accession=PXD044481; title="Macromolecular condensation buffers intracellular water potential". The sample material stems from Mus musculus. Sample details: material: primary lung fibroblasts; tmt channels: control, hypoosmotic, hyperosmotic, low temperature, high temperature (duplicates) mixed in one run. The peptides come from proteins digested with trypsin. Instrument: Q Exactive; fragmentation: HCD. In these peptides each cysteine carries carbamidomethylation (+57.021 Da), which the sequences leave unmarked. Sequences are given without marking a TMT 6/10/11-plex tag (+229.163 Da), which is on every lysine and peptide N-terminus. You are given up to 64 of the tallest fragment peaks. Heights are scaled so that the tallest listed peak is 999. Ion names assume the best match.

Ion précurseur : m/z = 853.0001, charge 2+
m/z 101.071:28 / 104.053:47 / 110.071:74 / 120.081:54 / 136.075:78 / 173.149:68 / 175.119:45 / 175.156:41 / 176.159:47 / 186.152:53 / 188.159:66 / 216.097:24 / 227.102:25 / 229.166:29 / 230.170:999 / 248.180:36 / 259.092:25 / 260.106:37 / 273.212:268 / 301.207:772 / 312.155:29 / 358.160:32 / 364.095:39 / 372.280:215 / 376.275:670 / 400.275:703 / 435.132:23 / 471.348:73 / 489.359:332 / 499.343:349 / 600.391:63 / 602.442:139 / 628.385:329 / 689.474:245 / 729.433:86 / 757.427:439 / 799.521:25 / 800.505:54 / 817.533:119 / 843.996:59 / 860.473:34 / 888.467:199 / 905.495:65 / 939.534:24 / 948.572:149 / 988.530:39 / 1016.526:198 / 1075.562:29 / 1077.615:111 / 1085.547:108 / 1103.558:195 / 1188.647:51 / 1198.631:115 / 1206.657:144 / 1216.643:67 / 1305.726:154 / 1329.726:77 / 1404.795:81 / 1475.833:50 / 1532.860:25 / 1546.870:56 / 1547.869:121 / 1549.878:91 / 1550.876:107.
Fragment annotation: 376.275 (y1+), 489.359 (y2+), 602.442 (y3+), 689.474 (y4+), 817.533 (y5+), 948.572 (y6+), 1077.615 (y7+), 1206.657 (y8+), 1305.726 (y9+), 1404.795 (y10+), 301.207 (b1+), 400.275 (b2+), 499.343 (b3+), 628.385 (b4+), 757.427 (b5+), 888.467 (b6+), 1016.526 (b7+), 1103.558 (b8+), 1216.643 (b9+), 1329.726 (b10+), 799.521 (y5-H2O+), 800.505 (y5-NH3+), 1188.647 (y8-H2O+), 1085.547 (b8-H2O+), 1198.631 (b9-H2O+), 273.212 (a1+), 372.280 (a2+), 471.348 (a3+), 600.391 (a4+), 729.433 (a5+), 860.473 (a6+), 988.530 (a7+), 1075.562 (a8+), 843.996 (precursor-H2O++), 216.097 (internal QS), 259.092 (internal EE), 260.106 (internal MQ), 358.160 (internal VEE), 101.071 (imm Q), 104.053 (imm M), 230.170 (intact tag)
Putative peptide: AVVEEMQSLLK
Probability correct: 0.99
PTMs: only the fixed ones; Calculated mass: 1703.9897 Da; Precursor error: -2.4 ppm; Protein match: Transducin beta-like protein 2 (Tbl2, Q9R099); Location: 402-412; Species: Mus musculus; Precursor neutral mass: 1703.986 Da